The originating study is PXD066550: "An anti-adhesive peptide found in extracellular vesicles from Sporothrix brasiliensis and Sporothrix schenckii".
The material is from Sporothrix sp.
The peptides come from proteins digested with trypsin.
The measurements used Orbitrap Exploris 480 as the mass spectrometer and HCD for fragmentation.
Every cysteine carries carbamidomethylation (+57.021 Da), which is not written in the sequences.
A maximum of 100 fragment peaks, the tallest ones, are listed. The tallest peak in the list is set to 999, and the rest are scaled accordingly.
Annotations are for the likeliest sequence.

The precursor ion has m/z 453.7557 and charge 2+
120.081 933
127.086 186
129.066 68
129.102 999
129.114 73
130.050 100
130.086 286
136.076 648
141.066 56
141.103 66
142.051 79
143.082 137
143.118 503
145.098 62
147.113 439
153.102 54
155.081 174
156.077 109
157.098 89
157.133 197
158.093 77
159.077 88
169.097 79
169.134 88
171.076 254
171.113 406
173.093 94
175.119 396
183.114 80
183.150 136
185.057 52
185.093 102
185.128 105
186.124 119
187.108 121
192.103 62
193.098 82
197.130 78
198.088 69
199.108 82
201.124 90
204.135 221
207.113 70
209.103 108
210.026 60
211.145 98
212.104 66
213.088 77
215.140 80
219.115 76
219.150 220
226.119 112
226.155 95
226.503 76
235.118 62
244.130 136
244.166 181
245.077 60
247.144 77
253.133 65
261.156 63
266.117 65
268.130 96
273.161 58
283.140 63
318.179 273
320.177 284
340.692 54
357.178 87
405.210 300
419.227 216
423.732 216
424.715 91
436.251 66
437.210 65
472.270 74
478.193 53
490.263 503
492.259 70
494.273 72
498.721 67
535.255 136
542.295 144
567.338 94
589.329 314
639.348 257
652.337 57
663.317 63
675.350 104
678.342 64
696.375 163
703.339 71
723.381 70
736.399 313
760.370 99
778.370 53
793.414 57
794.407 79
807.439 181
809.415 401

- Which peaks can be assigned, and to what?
  147.11  y1
204.14  y2
261.16  y3
419.23  y5
490.26  y6
736.40  y8
807.44  y9
171.11  b2
318.18  b3
589.33  b6
129.10  y1-H2O
130.09  y1-NH3
186.12  y2-H2O
187.11  y2-NH3
244.13  y3-NH3
153.10  b2-H2O
143.12  a2
120.08  immonium F

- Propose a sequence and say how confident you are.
  VAFVATGGGK (prob. 99%)

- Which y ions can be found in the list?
  y1, y2, y3, y5, y6, y8 and y9.

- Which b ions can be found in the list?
  b2, b3 and b6.

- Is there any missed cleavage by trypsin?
  Missed sites: 0.